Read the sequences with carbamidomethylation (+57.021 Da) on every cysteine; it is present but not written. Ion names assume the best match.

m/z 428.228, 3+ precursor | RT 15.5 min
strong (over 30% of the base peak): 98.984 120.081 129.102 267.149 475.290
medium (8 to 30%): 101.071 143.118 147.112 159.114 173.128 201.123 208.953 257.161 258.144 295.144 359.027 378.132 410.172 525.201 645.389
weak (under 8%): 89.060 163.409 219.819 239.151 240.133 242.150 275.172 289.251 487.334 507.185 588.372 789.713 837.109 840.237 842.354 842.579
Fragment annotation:
y1: 147.112
y2: 275.172
y4: 475.290
y5: 588.372
y6: 645.389
b2: 295.144
b3: 410.172
b4: 525.201
y1-H2O: 129.102
y2-H2O: 257.161
y2-NH3: 258.144
b4-H2O: 507.185
a2: 267.149
LS-CO internal: 173.128
LS internal: 201.123
LQ internal: 242.150
FDD internal: 378.132
Q immonium: 101.071
F immonium: 120.081
Candidate: FFDDIGLSLQK
P(correct): 0.99
Modified residues: none | Theoretical neutral mass: 1281.6605 Da

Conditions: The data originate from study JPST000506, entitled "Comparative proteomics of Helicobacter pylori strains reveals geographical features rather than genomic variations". Sample details: organism: Helicobacter pylori. Peptides were produced with trypsin as the protease.